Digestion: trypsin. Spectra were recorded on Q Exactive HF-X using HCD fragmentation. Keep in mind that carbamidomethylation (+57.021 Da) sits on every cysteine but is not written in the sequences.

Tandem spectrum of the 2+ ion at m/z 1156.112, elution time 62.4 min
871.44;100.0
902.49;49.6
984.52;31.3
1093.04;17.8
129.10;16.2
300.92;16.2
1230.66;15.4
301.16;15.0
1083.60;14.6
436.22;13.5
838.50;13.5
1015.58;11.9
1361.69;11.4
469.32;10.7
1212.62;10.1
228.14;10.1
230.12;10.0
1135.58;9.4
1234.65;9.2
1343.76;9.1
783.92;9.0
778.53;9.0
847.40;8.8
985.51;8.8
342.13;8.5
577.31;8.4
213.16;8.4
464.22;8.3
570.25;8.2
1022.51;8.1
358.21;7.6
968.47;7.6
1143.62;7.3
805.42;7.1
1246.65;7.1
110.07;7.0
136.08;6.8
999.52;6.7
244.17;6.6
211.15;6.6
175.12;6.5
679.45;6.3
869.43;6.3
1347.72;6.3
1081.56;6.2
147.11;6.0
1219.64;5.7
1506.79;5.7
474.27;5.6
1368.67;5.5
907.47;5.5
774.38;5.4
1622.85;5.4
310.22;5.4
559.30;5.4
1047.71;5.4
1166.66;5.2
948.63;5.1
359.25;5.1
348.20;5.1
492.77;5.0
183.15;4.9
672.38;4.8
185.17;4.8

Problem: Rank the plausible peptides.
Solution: TQAYLLDYLSQLPQANM(+15.99)VVK
Probability: 0.90

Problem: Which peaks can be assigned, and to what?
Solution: 129.10 -> y1-H2O | 136.08 -> Y immonium | 147.11 -> y1 | 230.12 -> b2 | 301.16 -> b3 | 348.20 -> AYL internal | 436.22 -> a4 | 464.22 -> b4 | 559.30 -> b5-H2O | 577.31 -> b5 | 672.38 -> y12^2 | 805.42 -> b7 | 902.49 -> y8 | 968.47 -> b8 | 1015.58 -> y9 | 1081.56 -> b9 | 1143.62 -> y10 | 1230.66 -> y11 | 1343.76 -> y12 | 1506.79 -> b13